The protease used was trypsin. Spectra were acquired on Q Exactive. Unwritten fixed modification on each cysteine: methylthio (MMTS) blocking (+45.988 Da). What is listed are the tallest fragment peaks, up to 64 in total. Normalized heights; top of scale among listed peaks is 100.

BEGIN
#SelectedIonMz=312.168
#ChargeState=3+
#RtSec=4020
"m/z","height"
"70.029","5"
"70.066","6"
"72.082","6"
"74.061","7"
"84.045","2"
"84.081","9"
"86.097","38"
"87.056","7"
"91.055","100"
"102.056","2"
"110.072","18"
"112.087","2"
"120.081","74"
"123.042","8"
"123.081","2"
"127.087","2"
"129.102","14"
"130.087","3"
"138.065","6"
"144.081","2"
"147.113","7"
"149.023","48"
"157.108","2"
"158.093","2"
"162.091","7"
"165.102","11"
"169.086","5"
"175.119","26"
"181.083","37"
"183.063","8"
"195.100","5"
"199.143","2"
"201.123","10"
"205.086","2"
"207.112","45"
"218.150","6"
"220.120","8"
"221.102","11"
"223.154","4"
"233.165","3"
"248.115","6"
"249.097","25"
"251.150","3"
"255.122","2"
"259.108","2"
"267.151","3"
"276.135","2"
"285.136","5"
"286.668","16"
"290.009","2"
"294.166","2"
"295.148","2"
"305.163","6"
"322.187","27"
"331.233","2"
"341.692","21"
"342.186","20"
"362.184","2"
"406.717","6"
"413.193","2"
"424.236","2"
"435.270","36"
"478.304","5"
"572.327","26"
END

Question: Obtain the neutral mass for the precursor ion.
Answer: 933.482 Da, calculated as (m/z − 1.00728) × 3.

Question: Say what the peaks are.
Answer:
120.081: imm. F
207.112: a(2)
86.097: imm. L/I
435.270: y(3)
322.187: y(2)
175.119: y(1)
572.327: y(4)
342.186: y(5)-17(2+)
110.072: imm. H
286.668: y(4)(2+)
305.163: y(2)-17
223.154: HI-28 internal
251.150: HI internal
112.087: imm. R-17
413.193: FQH internal
276.135: FQ internal
158.093: y(1)-17
84.045: imm. Q-17
424.236: y(6)(2+)
157.108: y(1)-18

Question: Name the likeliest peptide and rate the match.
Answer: SFQHIFR
Confidence: 0.98

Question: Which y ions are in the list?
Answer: y1, y2, y3, y4 and y6.

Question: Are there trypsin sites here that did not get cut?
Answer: Count: 0.

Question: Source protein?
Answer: U3 small nucleolar RNA-associated protein 25 (UTP25, P40498), residues 371 to 377.